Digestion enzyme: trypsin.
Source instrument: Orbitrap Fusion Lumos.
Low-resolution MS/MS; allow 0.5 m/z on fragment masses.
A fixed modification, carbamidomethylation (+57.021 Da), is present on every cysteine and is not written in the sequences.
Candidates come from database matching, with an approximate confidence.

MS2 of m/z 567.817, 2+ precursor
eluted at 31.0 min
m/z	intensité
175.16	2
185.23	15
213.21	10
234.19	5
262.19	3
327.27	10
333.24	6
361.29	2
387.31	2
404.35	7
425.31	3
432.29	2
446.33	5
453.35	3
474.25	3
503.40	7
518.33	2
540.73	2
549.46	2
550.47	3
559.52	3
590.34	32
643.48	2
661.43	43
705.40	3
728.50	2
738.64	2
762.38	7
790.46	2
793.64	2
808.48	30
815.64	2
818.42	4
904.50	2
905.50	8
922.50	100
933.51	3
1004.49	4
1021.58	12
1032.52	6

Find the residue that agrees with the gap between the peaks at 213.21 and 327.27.
The match is asparagine (N): gap 114.06, residue mass 114.04.

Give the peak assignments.
175.16 (y1 +R), 333.24 (y3 +GT), 404.35 (y4 +A), 503.40 (y5 +V), 590.34 (y6 +S), 661.43 (y7 +A), 808.48 (y8 +F), 922.50 (y9 +N), 1021.58 (y10 +V), 213.21 (b2 +IV), 327.27 (b3 +N), 474.25 (b4 +F), 387.31 (y4-NH3), 643.48 (y7-H2O), 790.46 (y8-H2O), 904.50 (y9-H2O), 905.50 (y9-NH3), 1004.49 (y10-NH3), 185.23 (a2), 446.33 (a4)

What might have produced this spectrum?
* IVNFASVAGTR, near certain

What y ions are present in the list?
y1, y3, y4, y5, y6, y7, y8, y9 and y10.